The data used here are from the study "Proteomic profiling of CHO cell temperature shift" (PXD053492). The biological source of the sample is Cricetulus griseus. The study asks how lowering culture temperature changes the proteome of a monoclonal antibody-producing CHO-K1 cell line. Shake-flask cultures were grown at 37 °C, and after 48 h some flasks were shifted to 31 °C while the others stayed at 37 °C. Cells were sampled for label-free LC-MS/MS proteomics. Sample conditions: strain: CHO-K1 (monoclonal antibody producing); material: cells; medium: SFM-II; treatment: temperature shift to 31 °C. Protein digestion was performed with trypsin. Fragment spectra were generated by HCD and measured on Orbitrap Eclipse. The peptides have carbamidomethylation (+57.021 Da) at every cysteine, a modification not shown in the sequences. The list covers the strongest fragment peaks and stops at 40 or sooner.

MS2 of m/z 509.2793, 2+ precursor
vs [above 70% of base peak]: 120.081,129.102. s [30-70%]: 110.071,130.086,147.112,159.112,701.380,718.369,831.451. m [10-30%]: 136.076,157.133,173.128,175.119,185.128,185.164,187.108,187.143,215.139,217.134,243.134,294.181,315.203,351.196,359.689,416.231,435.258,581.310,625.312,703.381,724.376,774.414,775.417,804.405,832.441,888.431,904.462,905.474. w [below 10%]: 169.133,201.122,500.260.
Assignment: SVLHGMVFK
Probability: 99%
Chemical formula: C47H76N12O11S
Matched intensity: 61%
Bonds covered: 6 of 8
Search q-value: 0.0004
Measured neutral mass: 1016.544 Da
Cleavage: one end was not made by the enzyme
Order taken from the database: S1-V2, G5-M6
Ion assignments: 110.07 (imm. H); 120.08 (imm. F); 129.10 (y1-H2O+); 130.09 (y1-NH3+); 147.11 (y1+); 159.11 (a2+); 187.11 (b2+); 294.18 (y2+); 359.69 (y6++); 416.23 (y7++); 581.31 (y5+); 625.31 (b6+); 718.37 (y6+); 724.38 (b7+); 831.45 (y7+)